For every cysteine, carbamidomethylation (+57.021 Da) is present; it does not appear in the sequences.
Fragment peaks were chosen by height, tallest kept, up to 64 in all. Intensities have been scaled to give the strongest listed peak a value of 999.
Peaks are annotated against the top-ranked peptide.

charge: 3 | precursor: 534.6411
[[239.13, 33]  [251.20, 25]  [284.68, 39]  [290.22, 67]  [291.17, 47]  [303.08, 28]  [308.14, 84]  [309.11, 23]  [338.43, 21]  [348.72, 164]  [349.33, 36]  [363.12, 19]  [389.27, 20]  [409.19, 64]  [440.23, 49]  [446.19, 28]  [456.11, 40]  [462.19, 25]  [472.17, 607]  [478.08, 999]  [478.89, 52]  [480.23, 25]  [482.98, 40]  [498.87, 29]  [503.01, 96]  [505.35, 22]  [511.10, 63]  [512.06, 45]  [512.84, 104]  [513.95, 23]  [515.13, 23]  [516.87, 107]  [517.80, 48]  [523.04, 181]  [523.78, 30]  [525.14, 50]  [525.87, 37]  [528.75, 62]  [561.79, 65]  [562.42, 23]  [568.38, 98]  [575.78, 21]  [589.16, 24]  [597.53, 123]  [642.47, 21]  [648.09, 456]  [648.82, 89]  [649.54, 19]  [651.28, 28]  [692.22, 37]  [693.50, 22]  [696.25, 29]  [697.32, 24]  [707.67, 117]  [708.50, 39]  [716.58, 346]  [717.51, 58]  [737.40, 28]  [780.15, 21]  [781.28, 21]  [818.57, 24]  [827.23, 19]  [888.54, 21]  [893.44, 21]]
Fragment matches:
303.08 → y2 +QR
440.23 → y3 +H
568.38 → y4 +Q
696.25 → y5 +K
348.72 → y5^2
597.53 → y10^2
648.09 → y11^2 +T
716.58 → y12^2 +H
478.08 → y12^3
308.14 → b3 +AVH
409.19 → b4 +T
480.23 → b5 +A
707.67 → y12-H2O^2
472.17 → y12-H2O^3
Possible peptides:
1) AVHTAVLVDKQHQR, 99%
Theoretical neutral mass: 1600.8798 Da
Intensity explained: 61%
Bonds covered: 8 of 13
Observed mass: 1600.901 Da
Order not fixed by the main ion series: A1-V2, V6-D9, Q13-R14

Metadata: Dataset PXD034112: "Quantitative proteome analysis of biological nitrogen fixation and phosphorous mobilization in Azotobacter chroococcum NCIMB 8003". Conditions of this sample: organism: Azotobacter chroococcum; strain: NCIMB 8003; material: cells. Protease for the digest: trypsin. Fragmentation: CID; instrument: Orbitrap Fusion. Low-resolution MS/MS; allow 0.5 m/z on fragment masses.